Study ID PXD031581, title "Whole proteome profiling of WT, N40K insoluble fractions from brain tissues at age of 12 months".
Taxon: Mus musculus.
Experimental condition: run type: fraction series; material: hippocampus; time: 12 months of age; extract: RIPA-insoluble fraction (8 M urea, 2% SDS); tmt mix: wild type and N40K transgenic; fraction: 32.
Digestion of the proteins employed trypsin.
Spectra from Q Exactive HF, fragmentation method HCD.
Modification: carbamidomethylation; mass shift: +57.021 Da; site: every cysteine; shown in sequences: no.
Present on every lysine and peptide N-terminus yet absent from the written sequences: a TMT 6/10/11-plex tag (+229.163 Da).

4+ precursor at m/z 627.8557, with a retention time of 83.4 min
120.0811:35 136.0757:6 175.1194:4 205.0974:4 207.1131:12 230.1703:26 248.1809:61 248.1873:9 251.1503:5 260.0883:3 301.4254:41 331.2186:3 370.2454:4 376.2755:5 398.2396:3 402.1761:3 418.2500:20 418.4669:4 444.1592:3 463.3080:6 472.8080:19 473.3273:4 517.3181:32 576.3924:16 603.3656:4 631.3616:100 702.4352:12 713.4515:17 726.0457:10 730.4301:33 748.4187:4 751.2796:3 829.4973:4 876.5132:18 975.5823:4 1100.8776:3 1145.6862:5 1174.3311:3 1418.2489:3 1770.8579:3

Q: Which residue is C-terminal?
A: Lysine (K)

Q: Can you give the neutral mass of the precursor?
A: 2507.394 Da, obtained as 4 × (m/z − 1.00728).

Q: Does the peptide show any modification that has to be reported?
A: None to report.

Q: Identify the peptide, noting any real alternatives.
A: TSVNVVGDSFGAGIVYHLSK
Match confidence: 99%

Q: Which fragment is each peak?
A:
y_1	376.2755
y_2	463.3080
y_3	576.3924
y_4	713.4515
y_5	876.5132
y_6	975.5823
y_8	1145.6862
b_1	331.2186
b_2	418.2500
b_3	517.3181
b_4	631.3616
b_5	730.4301
b_6	829.4973
a_4	603.3656
a_5	702.4352
internal FG	205.0974
internal HL	251.1503
internal GDS	260.0883
immonium F	120.0811
immonium Y	136.0757
cleaved tag	230.1703